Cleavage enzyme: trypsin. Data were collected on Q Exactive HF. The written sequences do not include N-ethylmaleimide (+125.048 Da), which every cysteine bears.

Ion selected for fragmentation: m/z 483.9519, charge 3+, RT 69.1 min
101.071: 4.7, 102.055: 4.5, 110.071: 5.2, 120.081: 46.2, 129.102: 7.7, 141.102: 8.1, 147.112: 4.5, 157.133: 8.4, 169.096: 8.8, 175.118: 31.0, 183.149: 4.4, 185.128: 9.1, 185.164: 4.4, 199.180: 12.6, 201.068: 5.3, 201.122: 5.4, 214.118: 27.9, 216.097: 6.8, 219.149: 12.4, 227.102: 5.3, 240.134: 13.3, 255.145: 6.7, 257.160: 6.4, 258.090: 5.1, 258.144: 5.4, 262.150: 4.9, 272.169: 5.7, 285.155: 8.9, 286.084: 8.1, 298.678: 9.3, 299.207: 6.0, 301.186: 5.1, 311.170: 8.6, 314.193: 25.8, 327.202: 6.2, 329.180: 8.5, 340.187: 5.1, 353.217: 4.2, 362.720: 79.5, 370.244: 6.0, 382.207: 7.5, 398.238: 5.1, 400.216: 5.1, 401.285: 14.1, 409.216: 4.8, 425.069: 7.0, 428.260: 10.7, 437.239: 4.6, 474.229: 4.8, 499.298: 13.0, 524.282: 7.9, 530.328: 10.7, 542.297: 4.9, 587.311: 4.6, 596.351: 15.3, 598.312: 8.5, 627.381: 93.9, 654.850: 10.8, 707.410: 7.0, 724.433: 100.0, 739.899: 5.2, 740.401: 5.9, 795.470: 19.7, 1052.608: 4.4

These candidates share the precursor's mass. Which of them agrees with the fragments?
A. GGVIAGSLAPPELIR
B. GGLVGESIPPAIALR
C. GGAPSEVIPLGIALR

A; GGVIAGSLAPPELIR. Tally of matched b and y ions: 13 for A, 2 for B and 2 for C.

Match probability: 99%
Assignments: E immonium 102.055, AP-CO internal 141.102, IA-CO internal 157.133, AP internal 169.096, y1 175.118, IA internal 185.128, SL internal 201.122, b3 214.118, AGS internal 216.097, PE internal 227.102, GSL-H2O internal 240.134, GSL internal 258.144, a4 299.207, y5(2+) 314.193, b4 327.202, IAGS internal 329.180, PEL internal 340.187, y6(2+) 362.720, a5 370.244, b5 398.238, y3 401.285, PPEL internal 437.239, b7-H2O 524.282, y4 530.328, b7 542.297, y5 627.381, y6-NH3 707.410, y6 724.433, y7 795.470, y10 1052.608